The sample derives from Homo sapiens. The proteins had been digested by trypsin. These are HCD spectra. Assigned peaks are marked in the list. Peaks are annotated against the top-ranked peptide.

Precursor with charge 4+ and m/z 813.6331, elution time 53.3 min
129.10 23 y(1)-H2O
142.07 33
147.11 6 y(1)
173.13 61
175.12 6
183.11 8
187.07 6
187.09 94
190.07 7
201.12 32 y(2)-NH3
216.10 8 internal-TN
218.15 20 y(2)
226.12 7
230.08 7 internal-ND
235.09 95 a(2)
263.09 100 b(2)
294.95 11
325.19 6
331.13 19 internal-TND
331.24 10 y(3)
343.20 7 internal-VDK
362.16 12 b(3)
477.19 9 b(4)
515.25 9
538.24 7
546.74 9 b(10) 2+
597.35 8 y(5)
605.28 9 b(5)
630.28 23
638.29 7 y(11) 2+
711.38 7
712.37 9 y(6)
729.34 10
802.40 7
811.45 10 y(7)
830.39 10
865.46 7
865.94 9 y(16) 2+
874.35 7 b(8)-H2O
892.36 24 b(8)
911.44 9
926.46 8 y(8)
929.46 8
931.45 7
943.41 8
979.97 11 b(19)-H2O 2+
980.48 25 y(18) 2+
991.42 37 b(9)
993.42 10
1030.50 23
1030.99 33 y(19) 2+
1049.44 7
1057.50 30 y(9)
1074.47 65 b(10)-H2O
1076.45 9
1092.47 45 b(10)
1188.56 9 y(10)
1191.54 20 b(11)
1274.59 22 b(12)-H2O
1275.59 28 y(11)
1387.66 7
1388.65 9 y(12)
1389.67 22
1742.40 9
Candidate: MMVDKDGDVTVTNDGATILSMMDVDHQ(deam)IAK
Match confidence: confident, 99%
Runners-up: -
Mods: deamidation on Q27; Calculated mass: 3250.4866 Da; Mass error: +5.1 ppm; Share of listed intensity explained: 64%; Cleavages seen: 21 of 29; Source protein: T-complex protein 1 subunit epsilon (CCT5, P48643); Residues: 60-89; Organism: Homo sapiens; Neutral mass: 3250.503 Da